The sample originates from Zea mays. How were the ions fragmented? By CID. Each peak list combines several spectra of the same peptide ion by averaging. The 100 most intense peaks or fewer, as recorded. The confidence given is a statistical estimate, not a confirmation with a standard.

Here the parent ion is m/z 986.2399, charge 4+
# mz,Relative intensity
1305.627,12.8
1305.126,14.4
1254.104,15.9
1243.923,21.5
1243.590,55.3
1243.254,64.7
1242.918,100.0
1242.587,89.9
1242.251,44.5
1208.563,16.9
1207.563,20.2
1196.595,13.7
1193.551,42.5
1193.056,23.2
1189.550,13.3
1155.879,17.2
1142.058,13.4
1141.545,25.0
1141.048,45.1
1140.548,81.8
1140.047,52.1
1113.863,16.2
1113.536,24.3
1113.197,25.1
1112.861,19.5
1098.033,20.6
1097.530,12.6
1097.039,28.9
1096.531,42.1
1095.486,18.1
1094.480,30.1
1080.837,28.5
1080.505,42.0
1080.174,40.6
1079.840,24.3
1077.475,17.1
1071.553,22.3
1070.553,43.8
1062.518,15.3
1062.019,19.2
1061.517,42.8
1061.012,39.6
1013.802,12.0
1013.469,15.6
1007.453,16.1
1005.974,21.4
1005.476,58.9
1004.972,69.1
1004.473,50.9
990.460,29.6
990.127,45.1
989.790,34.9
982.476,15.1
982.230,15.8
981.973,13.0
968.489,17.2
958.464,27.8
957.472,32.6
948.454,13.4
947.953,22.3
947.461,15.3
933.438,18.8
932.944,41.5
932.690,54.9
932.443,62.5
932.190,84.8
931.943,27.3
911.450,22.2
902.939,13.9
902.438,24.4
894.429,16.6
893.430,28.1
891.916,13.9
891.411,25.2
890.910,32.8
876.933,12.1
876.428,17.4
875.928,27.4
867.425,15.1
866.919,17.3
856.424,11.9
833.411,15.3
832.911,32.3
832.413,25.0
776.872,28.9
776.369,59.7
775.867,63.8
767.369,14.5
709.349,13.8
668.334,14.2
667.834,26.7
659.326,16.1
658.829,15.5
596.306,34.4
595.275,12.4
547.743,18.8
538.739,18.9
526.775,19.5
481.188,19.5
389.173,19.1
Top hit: LRPNDPYTIYTTDISAINLNTDLYGSHPVYMDLR (confidence 0.90)
Mods: none
Molecular formula: C176H269N45O56S
Share of listed intensity explained: 52%
Residues whose order the peaks leave open: L1-D5, P6-Y7, Y10-T11, N20-R34
Explained peaks:
mz,ion
481.188,int YTTD
526.775,b9-H2O(2+)
596.306,b5
658.829,b11-H2O(2+)
659.326,b11-NH3(2+)
667.834,b11(2+)
668.334,b11(2+) isotope
709.349,b12-H2O(2+)
775.867,b13(2+)
776.369,b13(2+) isotope
776.872,b13(2+) 2nd isotope
832.413,b14(2+)
832.911,b14(2+) isotope
833.411,b14(2+) 2nd isotope
856.424,b7
866.919,b15-H2O(2+)
867.425,b15-H2O(2+) isotope
875.928,b15(2+)
876.428,b15(2+) isotope
876.933,b15(2+) 2nd isotope
890.910,y15(2+)
891.411,y15(2+) isotope
891.916,y15(2+) 2nd isotope
902.438,b16-H2O(2+)
902.939,b16-H2O(2+) isotope
911.450,b16(2+)
947.461,y16(2+)
947.953,y16(2+) isotope
948.454,y16(2+) 2nd isotope
957.472,b8
958.464,b8 isotope
981.973,prec-NH3(4+)
982.230,prec-NH3(4+) isotope
982.476,prec-NH3(4+) 2nd isotope
1004.473,y17(2+)
1004.972,y17(2+) isotope
1005.476,y17(2+) 2nd isotope
1005.974,y17(2+) 3rd isotope
1013.469,y8-NH3
1061.012,y18(2+)
1061.517,y18(2+) isotope
1062.019,y18(2+) 2nd isotope
1062.518,y18(2+) 3rd isotope
1070.553,b9
1071.553,b9 isotope
1096.531,y19(2+)
1097.039,y19(2+) isotope
1097.530,y19(2+) 2nd isotope
1098.033,y19(2+) 3rd isotope
1140.047,y20(2+)
1140.548,y20(2+) isotope
1141.048,y20(2+) 2nd isotope
1141.545,y20(2+) 3rd isotope
1196.595,y21(2+)
1254.104,y22(2+)